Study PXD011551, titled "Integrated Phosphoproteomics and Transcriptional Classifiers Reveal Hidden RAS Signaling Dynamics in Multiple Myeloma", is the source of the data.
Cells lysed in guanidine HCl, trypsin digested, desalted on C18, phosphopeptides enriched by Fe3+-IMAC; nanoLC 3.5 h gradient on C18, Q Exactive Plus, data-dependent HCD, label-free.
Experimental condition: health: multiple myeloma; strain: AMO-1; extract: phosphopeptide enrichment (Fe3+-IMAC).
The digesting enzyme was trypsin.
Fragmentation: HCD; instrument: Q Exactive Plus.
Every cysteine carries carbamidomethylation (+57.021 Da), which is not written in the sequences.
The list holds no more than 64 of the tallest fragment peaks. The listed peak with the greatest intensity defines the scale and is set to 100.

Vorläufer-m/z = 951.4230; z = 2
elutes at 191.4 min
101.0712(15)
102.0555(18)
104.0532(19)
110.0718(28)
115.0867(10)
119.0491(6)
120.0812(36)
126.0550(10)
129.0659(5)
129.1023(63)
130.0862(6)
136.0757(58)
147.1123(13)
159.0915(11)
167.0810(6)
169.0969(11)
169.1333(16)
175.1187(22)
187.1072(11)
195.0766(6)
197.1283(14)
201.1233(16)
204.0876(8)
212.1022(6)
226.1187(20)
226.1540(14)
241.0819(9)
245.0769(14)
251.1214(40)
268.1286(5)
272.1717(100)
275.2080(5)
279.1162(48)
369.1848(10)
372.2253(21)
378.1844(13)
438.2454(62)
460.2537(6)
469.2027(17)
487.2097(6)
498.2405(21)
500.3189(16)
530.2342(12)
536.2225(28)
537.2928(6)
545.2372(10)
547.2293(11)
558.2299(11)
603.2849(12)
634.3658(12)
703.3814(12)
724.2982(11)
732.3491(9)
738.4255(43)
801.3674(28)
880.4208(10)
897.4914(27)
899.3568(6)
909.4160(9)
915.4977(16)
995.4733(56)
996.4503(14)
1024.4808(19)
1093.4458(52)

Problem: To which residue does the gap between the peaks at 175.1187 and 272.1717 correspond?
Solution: Difference 97.0530, in line with proline (P) (residue mass 97.0528).

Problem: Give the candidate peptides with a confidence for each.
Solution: MFVSSSGLPPS[Phospho]PVPS[Phospho]PR
Confidence: 90%

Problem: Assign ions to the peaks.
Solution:
y2: 272.17
y4-H3PO4: 438.25
y9-H3PO4: 995.47
y9: 1093.45
b2: 279.12
a2: 251.12
imm F: 120.08
y7-H3PO4: 801.37
y4: 536.22
y1: 175.12
y9-H3PO4^2: 498.24
imm M: 104.05
int. PV-CO: 169.13
int. PV: 197.13
b3: 378.18
y6-H3PO4: 634.37
y9^2: 547.23
int. PPS[Phospho]PV: 558.23
int. VS: 187.11
int. VS-H2O: 169.10
y6: 732.35

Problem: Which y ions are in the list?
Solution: y1, y2, y4, y6 and y9.

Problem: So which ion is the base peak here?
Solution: The identity of the m/z 272.1717 peak is y2: the last 2 residues (PR), charge 1+.

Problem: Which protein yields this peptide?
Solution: PABIR family member 2 (PABIR2, Q7Z309), residues 127 to 143.

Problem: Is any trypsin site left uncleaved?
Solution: The peptide contains none.